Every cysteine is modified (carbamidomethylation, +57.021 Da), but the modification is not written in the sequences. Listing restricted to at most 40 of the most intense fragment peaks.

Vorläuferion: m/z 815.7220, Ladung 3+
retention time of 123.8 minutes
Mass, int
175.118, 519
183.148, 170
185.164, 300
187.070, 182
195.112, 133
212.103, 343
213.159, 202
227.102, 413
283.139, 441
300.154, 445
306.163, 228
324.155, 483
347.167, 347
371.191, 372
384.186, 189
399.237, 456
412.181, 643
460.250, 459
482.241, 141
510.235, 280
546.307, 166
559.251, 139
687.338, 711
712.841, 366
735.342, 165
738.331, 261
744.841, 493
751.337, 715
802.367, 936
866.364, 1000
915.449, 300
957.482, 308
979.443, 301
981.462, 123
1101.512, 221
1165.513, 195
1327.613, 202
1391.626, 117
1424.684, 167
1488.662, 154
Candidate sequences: {"LVWFPNAEPPEWLDGSM[+15.9949]IGDR": "99%"}
Mods: oxidation on M17
Formula: C112H161N27O33S
Calculated mass: 2444.1471 Da
Precursor mass error: -1.2 ppm
Explained intensity: 78%
Cleavages seen: 11 of 20
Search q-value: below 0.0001
Precursor neutral mass: 2444.144 Da
Residues whose order the peaks leave open: L1-V2, P5-E8, P10-W12, G15-M17, G19-D20
Ions assigned: y1 175.118; y3 347.167; y4 460.250; y7 751.337; y8 866.364; y9 979.443; y12 1391.626; y13 1488.662; y13^2 744.841; b2 213.159; b3 399.237; b4 546.307; b8 957.482; y7-CH4SO 687.338; y8-CH4SO 802.367; y9-CH4SO 915.449; y13-CH4SO 1424.684; y13-CH4SO^2 712.841; a2 185.164; internal-PP 195.112; internal-PN 212.103; internal-EP 227.102; internal-PNA 283.139; internal-EPP 324.155; internal-PNAE 412.181; internal-PPEW 510.235

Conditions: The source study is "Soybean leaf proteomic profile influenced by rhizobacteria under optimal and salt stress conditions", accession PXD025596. The sample originates from Glycine max. Digestion was done with trypsin. Run on Q Exactive HF.